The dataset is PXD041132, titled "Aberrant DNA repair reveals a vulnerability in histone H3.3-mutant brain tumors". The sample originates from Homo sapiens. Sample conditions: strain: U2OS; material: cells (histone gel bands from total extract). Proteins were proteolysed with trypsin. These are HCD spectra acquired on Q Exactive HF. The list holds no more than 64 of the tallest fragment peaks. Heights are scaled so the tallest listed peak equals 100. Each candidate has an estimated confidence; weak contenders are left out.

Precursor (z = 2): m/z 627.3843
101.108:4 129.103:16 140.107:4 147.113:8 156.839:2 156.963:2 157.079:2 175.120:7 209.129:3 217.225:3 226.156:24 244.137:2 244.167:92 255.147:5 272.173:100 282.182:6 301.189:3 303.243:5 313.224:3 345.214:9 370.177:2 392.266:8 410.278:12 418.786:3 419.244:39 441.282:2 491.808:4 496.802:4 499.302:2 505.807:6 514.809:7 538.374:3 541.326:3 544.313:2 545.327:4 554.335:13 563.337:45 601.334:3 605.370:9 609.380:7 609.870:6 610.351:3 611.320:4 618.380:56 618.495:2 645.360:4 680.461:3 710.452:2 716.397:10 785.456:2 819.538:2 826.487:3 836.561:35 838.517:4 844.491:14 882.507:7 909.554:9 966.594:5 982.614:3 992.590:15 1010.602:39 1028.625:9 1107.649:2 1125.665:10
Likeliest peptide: KPK[Propionyl]KATGAATPK
Probability: 90%
Could also be: none found
Formula: C56H100N16O16
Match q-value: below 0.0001
From protein: Histone H1.4 (H1-4, P10412)
Measured neutral mass: 1252.754 Da
Peak identities: a1 = 101.11, y1-H2O = 129.10, y1 = 147.11, b2-NH3 = 209.13, b2 = 226.16, y2 = 244.17, int PK[Propionyl] = 282.18, int KAT = 301.19, int K[Propionyl]K = 313.22, y3 = 345.21, b3-H2O = 392.27, b3 = 410.28, b10-H2O 2+ = 496.80, b10 2+ = 505.81, y10 2+ = 514.81, b4 = 538.37, y6 = 544.31, b11-H2O 2+ = 545.33, b11 2+ = 554.34, y11 2+ = 563.34, prec-H2O 2+ = 618.38, y7 = 645.36, b6 = 710.45, y8 = 716.40, y9-H2O = 826.49, b8 = 838.52, y9 = 844.49, b9 = 909.55, a10 = 982.61, b10-H2O = 992.59, b10 = 1010.60, y10 = 1028.63, b11 = 1107.65, y11 = 1125.67